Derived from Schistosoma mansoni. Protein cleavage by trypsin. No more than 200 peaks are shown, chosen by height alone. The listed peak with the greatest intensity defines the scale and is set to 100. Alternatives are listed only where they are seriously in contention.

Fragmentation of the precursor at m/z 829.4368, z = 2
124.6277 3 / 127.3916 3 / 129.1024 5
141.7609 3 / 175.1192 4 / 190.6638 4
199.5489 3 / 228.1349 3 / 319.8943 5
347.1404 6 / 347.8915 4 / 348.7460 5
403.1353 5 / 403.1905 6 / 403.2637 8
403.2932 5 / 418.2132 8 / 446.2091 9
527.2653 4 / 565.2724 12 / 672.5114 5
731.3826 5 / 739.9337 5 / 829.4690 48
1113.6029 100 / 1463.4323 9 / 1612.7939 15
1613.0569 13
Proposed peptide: TGMGVVPQGAAQSAQKK (0.90)
Modifications: none; Elemental formula: C69H120N22O23S; Theoretical neutral mass: 1656.8617 Da; Share of listed intensity explained: 46%; Bond coverage: 4 of 16; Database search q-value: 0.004; Source protein: SRP40_C domain-containing protein (A0A5K4EKH2); Observed mass: 1656.859 Da
Peak labels: y1-H2O (129.1024) | b4 (347.1404) | y3 (403.2637) | a5 (418.2132) | b5 (446.2091) | b6-H2O (527.2653) | y11 (1113.6029)